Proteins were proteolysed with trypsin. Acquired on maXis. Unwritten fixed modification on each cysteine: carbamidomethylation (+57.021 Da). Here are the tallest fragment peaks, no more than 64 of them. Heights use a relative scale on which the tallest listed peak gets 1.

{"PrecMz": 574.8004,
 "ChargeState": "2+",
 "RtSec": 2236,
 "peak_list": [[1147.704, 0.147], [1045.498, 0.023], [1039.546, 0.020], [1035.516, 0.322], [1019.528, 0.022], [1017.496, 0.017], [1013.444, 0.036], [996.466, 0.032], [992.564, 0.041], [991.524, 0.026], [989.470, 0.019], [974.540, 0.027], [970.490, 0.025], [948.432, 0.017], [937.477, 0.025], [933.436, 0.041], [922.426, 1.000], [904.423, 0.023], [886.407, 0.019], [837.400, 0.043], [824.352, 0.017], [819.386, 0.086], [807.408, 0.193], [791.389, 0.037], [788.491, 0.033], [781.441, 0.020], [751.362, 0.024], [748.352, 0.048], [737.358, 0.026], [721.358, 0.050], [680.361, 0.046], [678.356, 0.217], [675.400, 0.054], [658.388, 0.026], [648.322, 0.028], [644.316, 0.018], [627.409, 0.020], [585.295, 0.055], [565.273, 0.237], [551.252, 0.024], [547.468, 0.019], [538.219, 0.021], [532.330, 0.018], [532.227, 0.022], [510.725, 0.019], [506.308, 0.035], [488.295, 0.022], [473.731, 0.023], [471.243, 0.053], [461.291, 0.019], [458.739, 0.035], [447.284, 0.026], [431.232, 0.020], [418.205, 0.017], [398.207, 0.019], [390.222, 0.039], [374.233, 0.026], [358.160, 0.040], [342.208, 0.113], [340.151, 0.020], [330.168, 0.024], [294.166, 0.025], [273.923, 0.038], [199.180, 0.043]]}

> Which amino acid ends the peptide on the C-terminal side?
R, that is, arginine.

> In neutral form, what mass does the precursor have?
Result 1147.586 Da; calc: (m/z − 1.00728) × 2.

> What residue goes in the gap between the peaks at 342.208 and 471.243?
The observed gap, 129.035, agrees with the residue mass of glutamate (E), 129.043.

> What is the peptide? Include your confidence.
IIDELFQDR - confident, 99%

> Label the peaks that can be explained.
* 418.205 = y3
* 565.273 = y4
* 678.356 = y5
* 807.408 = y6
* 922.426 = y7
* 1035.516 = y8
* 342.208 = b3
* 471.243 = b4
* 904.423 = y7-H2O
* 1017.496 = y8-H2O
* 199.180 = a2
* 340.151 = internal IDE-H2O
* 358.160 = internal IDE